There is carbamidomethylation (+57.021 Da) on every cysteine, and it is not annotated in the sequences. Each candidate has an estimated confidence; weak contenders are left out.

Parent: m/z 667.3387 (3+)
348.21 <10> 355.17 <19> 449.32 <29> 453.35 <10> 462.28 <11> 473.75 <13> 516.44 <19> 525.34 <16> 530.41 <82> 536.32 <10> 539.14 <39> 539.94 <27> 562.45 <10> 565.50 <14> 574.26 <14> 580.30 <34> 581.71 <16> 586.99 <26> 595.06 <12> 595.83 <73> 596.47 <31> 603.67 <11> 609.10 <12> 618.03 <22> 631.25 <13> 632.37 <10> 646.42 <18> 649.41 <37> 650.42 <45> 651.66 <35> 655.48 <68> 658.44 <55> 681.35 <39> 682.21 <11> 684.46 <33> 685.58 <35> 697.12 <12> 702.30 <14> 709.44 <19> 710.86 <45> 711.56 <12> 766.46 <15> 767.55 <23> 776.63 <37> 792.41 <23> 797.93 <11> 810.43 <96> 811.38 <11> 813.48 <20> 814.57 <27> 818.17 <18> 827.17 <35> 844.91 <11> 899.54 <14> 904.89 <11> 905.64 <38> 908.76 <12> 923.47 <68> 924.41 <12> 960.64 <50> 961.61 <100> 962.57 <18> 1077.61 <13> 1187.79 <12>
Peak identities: 348.21 [y2+] | 449.32 [y3+] | 681.35 [y5+] | 810.43 [y6+] | 923.47 [y7+] | 462.28 [y7++] | 618.03 [y10++] | 646.42 [y11++] | 709.44 [b7+] | 355.17 [b7++] | 766.46 [b8+] | 1077.61 [b11+] | 539.14 [b11++] | 595.83 [b12++] | 776.63 [b15++] | 827.17 [b16++] | 908.76 [b17++] | 792.41 [y6-H2O+] | 473.75 [b10-H2O++] | 530.41 [b11-H2O++] | 586.99 [b12-H2O++] | 767.55 [b15-H2O++] | 899.54 [b17-H2O++] | 580.30 [y4+ or b6+] | 710.86 [y12++ or b14++] | 682.21 [y5+ M+1] | 811.38 [y6+ M+1] | 924.41 [y7+ M+1]
Hits:
1) DR[Label:13C(6)15N(4)]AVAGEGPTLIETMTYR[Label:13C(6)15N(4)] [0.99]
Modifications: a heavy SILAC label on R2 and a heavy SILAC label on R18; Elemental formula: C72[13C]12H138N16[15N]8O29S; Theoretical neutral mass: 1998.9948 Da; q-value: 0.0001

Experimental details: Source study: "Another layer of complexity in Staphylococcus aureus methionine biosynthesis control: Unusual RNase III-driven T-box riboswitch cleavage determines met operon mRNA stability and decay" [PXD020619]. Species of origin: Staphylococcus aureus subsp. aureus str. Newman. Digestion of the proteins employed trypsin. Tandem mass spectra were obtained by CID. Low-resolution MS/MS; allow 0.5 m/z on fragment masses.